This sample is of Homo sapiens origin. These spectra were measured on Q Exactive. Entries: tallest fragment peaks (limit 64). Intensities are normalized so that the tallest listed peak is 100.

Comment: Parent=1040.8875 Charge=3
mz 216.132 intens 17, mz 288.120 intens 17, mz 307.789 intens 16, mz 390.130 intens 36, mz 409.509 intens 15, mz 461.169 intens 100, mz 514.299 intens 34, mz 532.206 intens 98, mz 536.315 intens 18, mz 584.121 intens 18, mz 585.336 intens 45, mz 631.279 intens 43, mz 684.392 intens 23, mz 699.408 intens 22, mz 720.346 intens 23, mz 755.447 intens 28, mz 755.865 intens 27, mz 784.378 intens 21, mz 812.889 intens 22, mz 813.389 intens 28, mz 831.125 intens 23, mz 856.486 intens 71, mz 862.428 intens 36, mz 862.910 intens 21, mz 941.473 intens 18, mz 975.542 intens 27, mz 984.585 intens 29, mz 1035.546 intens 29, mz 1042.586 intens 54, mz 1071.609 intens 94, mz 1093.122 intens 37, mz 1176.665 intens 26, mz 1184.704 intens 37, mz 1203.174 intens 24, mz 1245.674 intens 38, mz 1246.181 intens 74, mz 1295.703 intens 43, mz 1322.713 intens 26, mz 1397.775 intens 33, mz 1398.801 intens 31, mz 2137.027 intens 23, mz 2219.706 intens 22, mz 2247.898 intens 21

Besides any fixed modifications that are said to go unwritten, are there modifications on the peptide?
Yep: acetylation on the N-terminus.

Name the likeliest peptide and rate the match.
(ac)-MTDAAVSFAKDFLAGGVAAAISKTAVAPIER (0.99)

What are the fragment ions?
SK internal (216.132); TDA internal (288.120); b3 (390.130); b4 (461.169); y4 (514.299); b5 (532.206); y10^2 (536.315); y5 (585.336); b6 (631.279); y6 (684.392); y14^2 (699.408); b13^2 (720.346); y7 (755.447); b14^2 (755.865); b15^2 (784.378); b16^2 (812.889); b16^2 M+1 (813.389); y8 (856.486); b17^2 (862.428); y9 (984.585); y10 (1071.609); y22^2 (1093.122); y11 (1184.704); y25^2 (1245.674); y25^2 M+1 (1246.181); y14 (1397.775); y14 M+1 (1398.801); b22 (2137.027)

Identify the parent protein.
ADP/ATP translocase 2 (SLC25A5, P05141), residues 1 to 31.